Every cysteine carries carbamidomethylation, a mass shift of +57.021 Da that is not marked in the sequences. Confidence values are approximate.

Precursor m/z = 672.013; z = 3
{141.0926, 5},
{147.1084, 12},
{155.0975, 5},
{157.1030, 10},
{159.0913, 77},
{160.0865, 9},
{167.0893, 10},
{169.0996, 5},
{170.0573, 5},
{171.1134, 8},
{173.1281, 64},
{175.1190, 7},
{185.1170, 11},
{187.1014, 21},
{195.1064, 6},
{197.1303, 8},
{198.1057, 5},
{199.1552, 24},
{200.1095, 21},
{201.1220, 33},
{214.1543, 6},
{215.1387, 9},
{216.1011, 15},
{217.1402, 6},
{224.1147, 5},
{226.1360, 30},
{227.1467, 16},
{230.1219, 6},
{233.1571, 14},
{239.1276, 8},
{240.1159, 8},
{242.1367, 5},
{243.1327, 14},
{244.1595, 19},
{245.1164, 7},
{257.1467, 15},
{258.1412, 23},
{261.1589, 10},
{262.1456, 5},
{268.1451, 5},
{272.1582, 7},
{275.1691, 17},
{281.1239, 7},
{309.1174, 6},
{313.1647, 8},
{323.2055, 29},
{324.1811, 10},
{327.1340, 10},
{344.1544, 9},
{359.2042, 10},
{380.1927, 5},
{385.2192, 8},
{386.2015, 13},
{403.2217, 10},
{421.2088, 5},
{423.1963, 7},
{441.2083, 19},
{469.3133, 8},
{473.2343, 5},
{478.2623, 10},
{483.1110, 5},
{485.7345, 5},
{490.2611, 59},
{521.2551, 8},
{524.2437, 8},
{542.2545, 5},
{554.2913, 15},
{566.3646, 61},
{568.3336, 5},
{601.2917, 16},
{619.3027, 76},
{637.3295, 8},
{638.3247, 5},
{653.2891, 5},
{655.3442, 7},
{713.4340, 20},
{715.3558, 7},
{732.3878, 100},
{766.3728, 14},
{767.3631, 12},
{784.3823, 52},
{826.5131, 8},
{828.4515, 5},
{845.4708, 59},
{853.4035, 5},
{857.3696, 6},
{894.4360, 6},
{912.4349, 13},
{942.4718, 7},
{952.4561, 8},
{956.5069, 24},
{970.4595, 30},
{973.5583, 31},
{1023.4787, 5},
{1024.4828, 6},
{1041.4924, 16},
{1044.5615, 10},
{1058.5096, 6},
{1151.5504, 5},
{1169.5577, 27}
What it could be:
1. LPQSQTEWAQLLESQQK (almost certain, 98%)
PTMs: none
Elemental formula: C88H140N24O30
Intensity explained: 50%
Bond coverage: 10 of 16
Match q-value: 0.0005
Protein match: Protein Aster-B (Gramd1b, Q80TI0)
Position in protein: 671-687
Taxon: Mus musculus
Precursor neutral mass: 2013.017 Da
What each peak is: [(159.0913, "imm(W)"), (215.1387, "int LE-28"), (243.1327, "int LE"), (258.1412, "y2-17"), (275.1691, "y2"), (344.1544, "int QSQ"), (385.2192, "y3-18"), (386.2015, "y3-17"), (441.2083, "int PQSQ"), (473.2343, "y4-17"), (478.2623, "y8-18^2+"), (490.2611, "y4"), (542.2545, "int PQSQT"), (554.2913, "b5"), (601.2917, "y5-18"), (619.3027, "y5"), (637.3295, "b6-18"), (655.3442, "b6"), (715.3558, "y6-17"), (732.3878, "y6"), (766.3728, "b7-18"), (784.3823, "b7"), (828.4515, "y7-17"), (845.4708, "y7"), (942.4718, "a8"), (952.4561, "b8-18"), (956.5069, "y8-17"), (970.4595, "b8"), (1023.4787, "b9-18"), (1024.4828, "b9-18 M+1"), (1041.4924, "b9"), (1044.5615, "y9"), (1151.5504, "b10-18"), (1169.5577, "b10")]

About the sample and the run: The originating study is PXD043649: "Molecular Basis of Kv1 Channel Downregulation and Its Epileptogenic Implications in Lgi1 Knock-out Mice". Organism of origin: Mus musculus. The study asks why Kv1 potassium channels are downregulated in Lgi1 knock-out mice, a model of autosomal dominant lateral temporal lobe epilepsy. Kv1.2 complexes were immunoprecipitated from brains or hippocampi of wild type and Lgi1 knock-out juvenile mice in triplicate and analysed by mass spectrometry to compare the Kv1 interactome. Sample details: extract: anti-Kv1.2 immunoprecipitate (CHAPS-solubilised). The protease here was trypsin. Spectrometer: Q Exactive.